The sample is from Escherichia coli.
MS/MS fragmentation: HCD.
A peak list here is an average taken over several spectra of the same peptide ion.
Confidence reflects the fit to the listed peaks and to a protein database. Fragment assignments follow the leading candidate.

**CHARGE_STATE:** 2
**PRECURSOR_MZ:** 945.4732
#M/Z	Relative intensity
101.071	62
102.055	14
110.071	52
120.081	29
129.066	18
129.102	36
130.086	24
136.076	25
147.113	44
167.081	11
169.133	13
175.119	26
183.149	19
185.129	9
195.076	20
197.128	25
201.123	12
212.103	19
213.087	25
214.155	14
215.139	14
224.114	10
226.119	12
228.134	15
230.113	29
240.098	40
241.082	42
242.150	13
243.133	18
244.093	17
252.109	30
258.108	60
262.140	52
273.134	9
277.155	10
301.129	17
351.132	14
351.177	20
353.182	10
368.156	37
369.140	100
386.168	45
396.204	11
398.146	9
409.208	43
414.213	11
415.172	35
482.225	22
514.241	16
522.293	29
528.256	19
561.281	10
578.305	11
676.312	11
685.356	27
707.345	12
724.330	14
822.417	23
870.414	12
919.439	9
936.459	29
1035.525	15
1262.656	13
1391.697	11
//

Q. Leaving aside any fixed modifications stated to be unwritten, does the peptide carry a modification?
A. None to report.

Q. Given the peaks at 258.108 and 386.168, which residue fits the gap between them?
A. A difference of 128.060 is observed; it matches glutamine (Q), residue mass 128.059.

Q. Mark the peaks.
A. 147.11: y1 +K; 262.14: y2 +D; 409.21: y3 +F; 522.29: y4 +L; 685.36: y5 +Y; 822.42: y6 +H; 936.46: y7 +N; 1035.53: y8 +V; 1262.66: y10 +NL; 1391.70: y11 +E; 258.11: b2 +QE; 386.17: b3 +Q; 129.10: y1-H2O; 130.09: y1-NH3; 919.44: y7-NH3; 240.10: b2-H2O; 241.08: b2-NH3; 368.16: b3-H2O; 369.14: b3-NH3; 482.23: b4-NH3; 724.33: b6-H2O; 676.31: b11-NH3++; 101.07: a1; 230.11: a2; 214.16: int QL-CO; 215.14: int LE-CO; 224.11: int NH-CO; 228.13: int NL; 242.15: int QL; 243.13: int LE; 244.09: int EN; 252.11: int NH; 273.13: int HY-CO; 277.16: int YL; 301.13: int HY; 351.18: int VNH; 414.21: int HYL; 415.17: int NHY; 514.24: int VNHY; 528.26: int NHYL; 561.28: int HYLF; 102.06: immonium E; 110.07: immonium H; 120.08: immonium F; 136.08: immonium Y

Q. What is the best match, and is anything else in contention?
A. QEQLENLVNHYLFDK (99%)

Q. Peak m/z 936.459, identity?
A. m/z 936.459 represents y7, namely the last 7 residues (NHYLFDK), charge 1+.